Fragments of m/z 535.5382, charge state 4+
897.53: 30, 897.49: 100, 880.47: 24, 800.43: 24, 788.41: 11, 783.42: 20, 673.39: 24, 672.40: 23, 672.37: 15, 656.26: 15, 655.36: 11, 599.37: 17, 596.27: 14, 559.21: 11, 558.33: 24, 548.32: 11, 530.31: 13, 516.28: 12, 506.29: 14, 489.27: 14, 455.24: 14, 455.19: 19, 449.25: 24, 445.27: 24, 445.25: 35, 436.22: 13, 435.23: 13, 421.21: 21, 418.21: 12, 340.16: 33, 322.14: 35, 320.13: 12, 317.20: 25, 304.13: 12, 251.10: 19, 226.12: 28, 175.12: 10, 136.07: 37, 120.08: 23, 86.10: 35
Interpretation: VSYALLFGDYLPQNIQAAR
Posterior probability: 0.90
Modifications: none; Formula: C99H151N25O28; Precursor mass error: +3.6 ppm; Share of listed intensity explained: 57%; Bonds covered: 8 of 18; Source protein: Protein sel-1 homolog 1 (SEL1L, Q9UBV2); Protein's organism: Homo sapiens; Order not shown by the fragments: V1-A4, L5-L11
Labelled peaks:
897.53: 30 <?>, 897.49: 100 <y8>, 880.47: 24 <y8-NH3>, 800.43: 24 <y7>, 788.41: 11 <?>, 783.42: 20 <y7-NH3>, 673.39: 24 <?>, 672.40: 23 <?>, 672.37: 15 <y6>, 656.26: 15 <?>, 655.36: 11 <y6-NH3>, 599.37: 17 <?>, 596.27: 14 <?>, 559.21: 11 <?>, 558.33: 24 <y5>, 548.32: 11 <?>, 530.31: 13 <?>, 516.28: 12 <b5-H2O>, 506.29: 14 <?>, 489.27: 14 <?>, 455.24: 14 <?>, 455.19: 19 <?>, 449.25: 24 <y8++>, 445.27: 24 <?>, 445.25: 35 <y4>, 436.22: 13 <?>, 435.23: 13 <?>, 421.21: 21 <b4>, 418.21: 12 <?>, 340.16: 33 <PQN internal>, 322.14: 35 <?>, 320.13: 12 <?>, 317.20: 25 <y3>, 304.13: 12 <?>, 251.10: 19 <SY internal>, 226.12: 28 <?>, 175.12: 10 <y1>, 136.07: 37 <imm Y>, 120.08: 23 <imm F>, 86.10: 35 <imm L/I>

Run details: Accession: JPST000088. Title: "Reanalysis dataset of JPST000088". The origin of the sample is Homo sapiens. Raw data were re-searched with three search engines and a combined score under target-decoy FDR control. Runs are repeated analyses of the same fibroblast line, with no experimental groups. For digestion, trypsin was used. Instrument used: TripleTOF 5600.